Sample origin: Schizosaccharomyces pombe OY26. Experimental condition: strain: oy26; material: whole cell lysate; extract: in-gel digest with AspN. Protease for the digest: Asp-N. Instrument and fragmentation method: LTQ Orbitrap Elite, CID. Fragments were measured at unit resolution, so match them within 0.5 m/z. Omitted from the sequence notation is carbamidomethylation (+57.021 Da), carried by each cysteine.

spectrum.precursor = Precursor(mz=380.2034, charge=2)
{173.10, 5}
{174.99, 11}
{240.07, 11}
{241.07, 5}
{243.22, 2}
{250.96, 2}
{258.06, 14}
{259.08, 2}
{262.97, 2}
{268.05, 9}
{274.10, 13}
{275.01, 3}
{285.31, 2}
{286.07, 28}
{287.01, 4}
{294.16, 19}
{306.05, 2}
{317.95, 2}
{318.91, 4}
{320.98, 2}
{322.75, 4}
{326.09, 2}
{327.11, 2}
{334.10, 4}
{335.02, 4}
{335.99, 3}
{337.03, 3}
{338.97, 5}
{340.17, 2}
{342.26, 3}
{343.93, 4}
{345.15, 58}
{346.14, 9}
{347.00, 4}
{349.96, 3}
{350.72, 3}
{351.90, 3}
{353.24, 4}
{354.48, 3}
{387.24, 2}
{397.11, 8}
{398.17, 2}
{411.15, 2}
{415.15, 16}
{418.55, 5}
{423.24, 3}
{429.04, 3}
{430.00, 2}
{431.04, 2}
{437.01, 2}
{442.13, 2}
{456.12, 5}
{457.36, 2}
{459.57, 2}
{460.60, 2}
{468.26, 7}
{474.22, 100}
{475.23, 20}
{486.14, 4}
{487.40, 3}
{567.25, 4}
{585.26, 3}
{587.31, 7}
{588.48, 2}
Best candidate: DGLEAVR (prob. 99%)
Modifications: none; Theoretical neutral mass: 758.3923 Da; Mass error: -0.0 ppm; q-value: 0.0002; Protein's organism: Schizosaccharomyces pombe; Measured neutral mass: 758.392 Da; Order not shown by the fragments: D1-G2
Matched peaks:
174.99,y1
258.06,a3
268.05,b3-H2O
274.10,y2
286.07,b3
294.16,y5++
327.11,y3-H2O
345.15,y3
397.11,b4-H2O
398.17,b4-H2O M+1
415.15,b4
474.22,y4
475.23,y4 M+1
486.14,b5
567.25,b6-H2O
585.26,b6
587.31,y5
588.48,y5 M+1